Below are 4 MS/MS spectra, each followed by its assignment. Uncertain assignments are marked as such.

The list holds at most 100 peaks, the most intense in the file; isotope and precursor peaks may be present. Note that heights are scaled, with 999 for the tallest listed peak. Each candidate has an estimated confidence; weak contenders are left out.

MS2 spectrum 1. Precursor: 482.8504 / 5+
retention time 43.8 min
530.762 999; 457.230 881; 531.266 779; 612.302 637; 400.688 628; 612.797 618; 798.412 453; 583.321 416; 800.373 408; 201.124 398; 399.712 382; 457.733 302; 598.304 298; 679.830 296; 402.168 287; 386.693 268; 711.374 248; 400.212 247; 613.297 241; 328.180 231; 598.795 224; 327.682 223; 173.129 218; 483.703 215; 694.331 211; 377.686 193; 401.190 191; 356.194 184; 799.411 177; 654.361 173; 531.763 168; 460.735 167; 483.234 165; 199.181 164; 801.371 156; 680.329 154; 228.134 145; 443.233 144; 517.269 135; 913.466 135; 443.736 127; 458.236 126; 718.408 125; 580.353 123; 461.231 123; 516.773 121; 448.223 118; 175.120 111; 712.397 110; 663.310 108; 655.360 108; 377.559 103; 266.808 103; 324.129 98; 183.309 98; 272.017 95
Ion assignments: int. LS-CO = 173.129 | int. LS = 201.124 | y8(3+) = 266.808 | int. GEH = 324.129 | y6(2+) = 327.682 | y7(2+) = 356.194 | y8(2+) = 399.712 | y8(2+) 13C = 400.212 | b6(2+) = 400.688 | b6(2+) 13C = 401.190 | b7-H2O(2+) = 448.223 | b7(2+) = 457.230 | b7(2+) 13C = 457.733 | b7(2+) 13C2 = 458.236 | b8(2+) = 530.762 | b8(2+) 13C = 531.266 | b8(2+) 13C2 = 531.763 | y5 = 583.321 | b9(2+) = 612.302 | b9(2+) 13C = 612.797 | b9(2+) 13C2 = 613.297 | y6 = 654.361 | y6 13C = 655.360 | b5 = 663.310 | y7 = 711.374 | y8 = 798.412 | y8 13C = 799.411 | b6 = 800.373 | b6 13C = 801.371 | b7 = 913.466
Rank 1: EERTFHIFYYLLSGAGEHLK (fairly confident)
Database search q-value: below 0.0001 | Protein: Myosin-9 (MYH9, P35579) | Taxon: Homo sapiens | Observed mass: 2409.216 Da | Order not fixed by the main ion series: E1-F5, Y10-L12, G16-K20

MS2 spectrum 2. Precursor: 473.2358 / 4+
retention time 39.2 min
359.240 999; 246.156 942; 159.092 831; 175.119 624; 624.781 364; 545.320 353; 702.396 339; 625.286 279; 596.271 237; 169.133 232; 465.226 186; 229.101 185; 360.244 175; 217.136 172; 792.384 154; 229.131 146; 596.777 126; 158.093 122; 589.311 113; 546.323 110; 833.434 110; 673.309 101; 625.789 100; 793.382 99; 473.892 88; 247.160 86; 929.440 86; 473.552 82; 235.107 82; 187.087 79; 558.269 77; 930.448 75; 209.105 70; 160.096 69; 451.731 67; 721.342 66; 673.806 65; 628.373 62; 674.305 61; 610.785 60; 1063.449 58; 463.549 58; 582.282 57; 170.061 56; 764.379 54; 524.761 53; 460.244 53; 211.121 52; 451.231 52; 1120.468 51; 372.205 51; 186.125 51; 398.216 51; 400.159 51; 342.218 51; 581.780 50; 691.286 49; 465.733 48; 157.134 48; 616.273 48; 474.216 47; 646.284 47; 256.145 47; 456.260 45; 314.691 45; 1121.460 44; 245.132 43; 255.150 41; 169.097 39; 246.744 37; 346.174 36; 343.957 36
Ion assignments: y1-NH3 = 158.093 | imm W = 159.092 | imm W 13C = 160.096 | b2-NH3 = 169.097 | y1 = 175.119 | b2 = 186.125 | int. AH = 209.105 | y2-NH3 = 229.131 | int. YA = 235.107 | y2 = 246.156 | y2 13C = 247.160 | y3-NH3 = 342.218 | y3 = 359.240 | y3 13C = 360.244 | b3 = 372.205 | int. HFD = 400.159 | b7(2+) = 465.226 | y4 = 545.320 | y4 13C = 546.323 | b9(2+) = 596.271 | b9(2+) 13C = 596.777 | b10-NH3(2+) = 616.273 | b10(2+) = 624.781 | b10(2+) 13C = 625.286 | b10(2+) 13C2 = 625.789 | b11(2+) = 673.309 | b11(2+) 13C = 673.806 | b11(2+) 13C2 = 674.305 | b5 = 721.342 | b6 = 792.384 | b6 13C = 793.382 | b7 = 929.440 | b7 13C = 930.448
Rank 1: KGWWYAHFDGPWIAR (confident)
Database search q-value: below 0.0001 | Protein: Unconventional myosin-VI (MYO6, Q9UM54) | Taxon: Homo sapiens | Observed mass: 1888.914 Da | Order not fixed by the main ion series: K1-G2, W4-Y5, F8-D9

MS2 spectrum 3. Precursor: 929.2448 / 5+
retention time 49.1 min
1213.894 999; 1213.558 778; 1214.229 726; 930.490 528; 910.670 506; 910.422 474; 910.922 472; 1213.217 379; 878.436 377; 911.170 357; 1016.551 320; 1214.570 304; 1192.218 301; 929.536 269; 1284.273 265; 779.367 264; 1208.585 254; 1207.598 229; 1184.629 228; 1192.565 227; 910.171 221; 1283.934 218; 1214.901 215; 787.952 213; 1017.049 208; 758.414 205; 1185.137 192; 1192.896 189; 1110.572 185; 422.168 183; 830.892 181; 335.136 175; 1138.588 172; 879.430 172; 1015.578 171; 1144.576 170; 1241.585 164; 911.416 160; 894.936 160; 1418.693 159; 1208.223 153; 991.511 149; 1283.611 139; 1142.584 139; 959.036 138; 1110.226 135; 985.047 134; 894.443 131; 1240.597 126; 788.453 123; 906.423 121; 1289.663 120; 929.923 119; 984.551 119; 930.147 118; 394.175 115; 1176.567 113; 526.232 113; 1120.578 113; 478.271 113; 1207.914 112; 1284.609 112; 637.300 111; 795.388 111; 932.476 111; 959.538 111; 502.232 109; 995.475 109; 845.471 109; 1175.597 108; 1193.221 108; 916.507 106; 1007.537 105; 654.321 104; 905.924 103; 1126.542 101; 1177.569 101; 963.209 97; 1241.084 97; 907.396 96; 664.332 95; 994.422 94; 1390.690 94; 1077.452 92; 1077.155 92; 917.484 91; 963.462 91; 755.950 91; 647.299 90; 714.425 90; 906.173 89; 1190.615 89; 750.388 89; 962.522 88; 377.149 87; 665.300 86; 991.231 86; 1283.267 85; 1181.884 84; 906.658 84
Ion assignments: y4 = 478.271 | b5-NH3 = 502.232 | b6-NH3 = 665.300 | b7 = 795.388 | b16-H2O(2+) = 878.436 | y15(2+) = 894.443 | y8 = 962.522 | y17(2+) = 995.475 | b11-NH3 = 1142.584 | b31(3+) = 1181.884 | y31(3+) = 1213.217 | y31(3+) 13C = 1213.558 | y31(3+) 13C2 = 1213.894 | y31(3+) 13C3 = 1214.229 | y33(3+) = 1283.267 | y33(3+) 13C = 1283.611 | y33(3+) 13C2 = 1283.934 | y33(3+) 13C3 = 1284.273 | y12 = 1390.690
Rank 1: FLSNGYIPIPGQQDKDNFQETMEAMHIM(ox)GFSHEEILSMLK (leaning); or FLSNGYIPIPGQQDKDNFQETMEAM(ox)HIMGFSHEEILSMLK (doubtful)
The fragments leave the site open.
Protein: Myosin-10 (MYH10, P35580) | Taxon: Homo sapiens | Observed mass: 4641.188 Da

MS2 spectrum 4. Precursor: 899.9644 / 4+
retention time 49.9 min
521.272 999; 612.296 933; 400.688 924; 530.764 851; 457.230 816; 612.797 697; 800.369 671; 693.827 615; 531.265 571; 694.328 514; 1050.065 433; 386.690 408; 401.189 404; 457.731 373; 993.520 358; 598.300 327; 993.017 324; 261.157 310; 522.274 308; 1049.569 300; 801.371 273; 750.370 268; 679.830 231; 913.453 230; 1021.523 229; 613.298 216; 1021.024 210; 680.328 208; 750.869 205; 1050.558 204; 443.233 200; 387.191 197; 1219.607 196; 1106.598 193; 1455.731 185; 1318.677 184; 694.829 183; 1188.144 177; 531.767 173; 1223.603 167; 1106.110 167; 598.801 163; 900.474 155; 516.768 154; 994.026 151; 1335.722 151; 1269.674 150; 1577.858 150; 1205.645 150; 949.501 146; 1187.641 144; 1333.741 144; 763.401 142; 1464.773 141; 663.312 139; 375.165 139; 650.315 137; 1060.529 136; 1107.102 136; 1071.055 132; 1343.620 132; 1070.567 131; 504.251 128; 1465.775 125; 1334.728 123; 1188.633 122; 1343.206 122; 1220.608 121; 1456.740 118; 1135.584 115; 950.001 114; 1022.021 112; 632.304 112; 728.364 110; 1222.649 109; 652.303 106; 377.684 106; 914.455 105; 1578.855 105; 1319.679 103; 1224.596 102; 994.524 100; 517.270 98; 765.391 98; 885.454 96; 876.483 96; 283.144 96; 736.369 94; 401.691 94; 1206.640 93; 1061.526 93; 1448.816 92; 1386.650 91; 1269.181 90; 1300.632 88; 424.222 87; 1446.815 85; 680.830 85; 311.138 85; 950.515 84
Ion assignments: y2 = 261.157 | int. FY-CO = 283.144 | int. FY = 311.138 | int. PYN = 375.165 | b6(2+) = 400.688 | b6(2+) 13C = 401.189 | b6(2+) 13C2 = 401.691 | y3 = 424.222 | b7(2+) = 457.230 | b7(2+) 13C = 457.731 | y4-NH3 = 504.251 | y4 = 521.272 | y4 13C = 522.274 | b8(2+) = 530.764 | b8(2+) 13C = 531.265 | b8(2+) 13C2 = 531.767 | b9(2+) = 612.296 | b9(2+) 13C = 612.797 | b9(2+) 13C2 = 613.298 | y5-H2O = 632.304 | y5 = 650.315 | b5 = 663.312 | b10(2+) = 693.827 | b10(2+) 13C = 694.328 | b10(2+) 13C2 = 694.829 | b11(2+) = 750.370 | b11(2+) 13C = 750.869 | y6 = 763.401 | b6 = 800.369 | b6 13C = 801.371 | y7 = 876.483 | a7 = 885.454 | b7 = 913.453 | b7 13C = 914.455 | y17(2+) = 949.501 | y17(2+) 13C = 950.001 | y18(2+) = 993.017 | y18(2+) 13C = 993.520 | y18(2+) 13C2 = 994.026 | y18(2+) 13C3 = 994.524 | y19(2+) = 1049.569 | y19(2+) 13C = 1050.065 | y19(2+) 13C2 = 1050.558 | b8 = 1060.529 | b8 13C = 1061.526 | y20(2+) = 1106.110 | y21(2+) = 1187.641 | y21(2+) 13C = 1188.144 | y10 = 1205.645 | y10 13C = 1206.640 | b9 = 1223.603 | y22(2+) = 1269.181 | y22(2+) 13C = 1269.674 | y11 = 1333.741 | b10 = 1386.650 | y12 = 1446.815
Rank 1: EERTFHIFYYLLSGAGEHLKTDLLLEPYNK (confident)
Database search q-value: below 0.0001 | Protein: Myosin-9 (MYH9, P35579) | Taxon: Homo sapiens | Observed mass: 3595.828 Da | Order not fixed by the main ion series: E1-F5, G14-H18, T21-L23, N29-K30

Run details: The sample was sourced from Homo sapiens. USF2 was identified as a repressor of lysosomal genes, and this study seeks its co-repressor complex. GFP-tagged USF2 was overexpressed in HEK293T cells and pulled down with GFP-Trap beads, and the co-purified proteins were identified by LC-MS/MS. Sample details: strain: HEK293T; material: cells; genotype: overexpression of GFP-USF2; treatment: GFP-Trap pull-down (bait GFP-USF2); extract: GFP-Trap eluate. Proteins were subjected to digestion with trypsin. Setup: Orbitrap Exploris 240, HCD.